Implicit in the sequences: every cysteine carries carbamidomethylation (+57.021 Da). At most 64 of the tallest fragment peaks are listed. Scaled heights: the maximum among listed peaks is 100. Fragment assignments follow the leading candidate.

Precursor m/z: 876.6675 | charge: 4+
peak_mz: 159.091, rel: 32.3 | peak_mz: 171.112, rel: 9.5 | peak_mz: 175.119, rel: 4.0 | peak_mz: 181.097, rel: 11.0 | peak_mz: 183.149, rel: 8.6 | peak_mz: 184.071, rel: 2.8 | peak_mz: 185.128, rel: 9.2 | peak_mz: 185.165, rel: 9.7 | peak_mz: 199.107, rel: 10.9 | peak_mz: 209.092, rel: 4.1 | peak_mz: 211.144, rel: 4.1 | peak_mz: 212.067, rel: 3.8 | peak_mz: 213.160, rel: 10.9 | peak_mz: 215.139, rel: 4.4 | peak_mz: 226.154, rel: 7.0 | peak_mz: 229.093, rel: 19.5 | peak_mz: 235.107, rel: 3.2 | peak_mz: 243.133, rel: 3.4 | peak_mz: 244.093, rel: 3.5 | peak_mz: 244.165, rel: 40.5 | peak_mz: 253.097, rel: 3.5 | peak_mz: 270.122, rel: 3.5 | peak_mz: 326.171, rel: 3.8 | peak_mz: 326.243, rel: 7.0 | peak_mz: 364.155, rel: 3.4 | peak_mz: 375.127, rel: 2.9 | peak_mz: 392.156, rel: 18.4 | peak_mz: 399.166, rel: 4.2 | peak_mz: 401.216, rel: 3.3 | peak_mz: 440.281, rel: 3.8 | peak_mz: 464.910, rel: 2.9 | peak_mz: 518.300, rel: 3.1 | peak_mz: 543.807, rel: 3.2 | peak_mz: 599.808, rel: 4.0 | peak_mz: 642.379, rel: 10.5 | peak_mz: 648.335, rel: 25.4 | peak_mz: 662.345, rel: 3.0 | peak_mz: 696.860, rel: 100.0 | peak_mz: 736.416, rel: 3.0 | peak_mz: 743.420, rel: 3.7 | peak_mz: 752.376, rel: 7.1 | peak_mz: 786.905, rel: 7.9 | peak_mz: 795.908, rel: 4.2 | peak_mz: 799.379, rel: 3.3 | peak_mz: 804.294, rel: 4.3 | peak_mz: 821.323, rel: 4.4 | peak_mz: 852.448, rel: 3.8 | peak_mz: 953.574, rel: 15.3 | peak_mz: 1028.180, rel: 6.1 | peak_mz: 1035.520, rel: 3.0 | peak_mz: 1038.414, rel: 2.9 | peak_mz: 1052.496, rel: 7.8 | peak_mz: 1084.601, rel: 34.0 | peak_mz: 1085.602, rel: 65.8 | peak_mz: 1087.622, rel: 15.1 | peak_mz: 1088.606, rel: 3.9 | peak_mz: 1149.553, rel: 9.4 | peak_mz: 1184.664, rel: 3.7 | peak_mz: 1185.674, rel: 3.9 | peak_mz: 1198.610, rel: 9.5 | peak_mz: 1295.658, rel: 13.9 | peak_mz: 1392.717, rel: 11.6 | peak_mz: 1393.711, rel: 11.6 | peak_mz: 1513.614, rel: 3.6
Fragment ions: 159.09 imm W | 171.11 int. PT-CO | 181.10 int. PT-H2O | 183.15 int. LP-CO | 199.11 int. PT | 211.14 int. LP | 212.07 b2-NH3 | 215.14 int. TL | 226.15 y2-H2O | 229.09 b2 | 235.11 int. YA | 243.13 int. LE | 244.09 int. NE | 244.17 y2 | 375.13 b3-NH3 | 392.16 b3 | 401.22 int. WTL | 440.28 y4-H2O | 464.91 y12+++ | 599.81 y10++ | 648.34 y11++ | 696.86 y12++ | 786.91 y14-H2O++ | 795.91 y14++ | 804.29 b6-NH3 | 821.32 b6 | 852.45 y15++ | 1198.61 y10 | 1295.66 y11 | 1392.72 y12 | 1393.71 y12 M+1 | 1513.61 b12
Plausible peptides:
1. NNYWNEYADTLEWTLPTPPPEHTFETLPK	0.90
Calculated monoisotopic mass: 3502.6358 Da
Explained intensity: 59%
Cleavages seen: 10 of 28
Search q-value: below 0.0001
Protein match: Cytochrome c oxidase subunit 1 (ctaD, Q5LTN0)
Position in protein: 514-542
Taxon: Ruegeria pomeroyi
Precursor neutral mass: 3502.641 Da

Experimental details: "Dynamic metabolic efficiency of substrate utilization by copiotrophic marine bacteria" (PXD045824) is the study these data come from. Organisms in this study: Alteromonas macleodii and Ruegeria pomeroyi DSS-3. Sample conditions: strain: DSS-3; material: cells; medium: acetate. The enzyme used for digestion was trypsin. Instrument used: Orbitrap Fusion.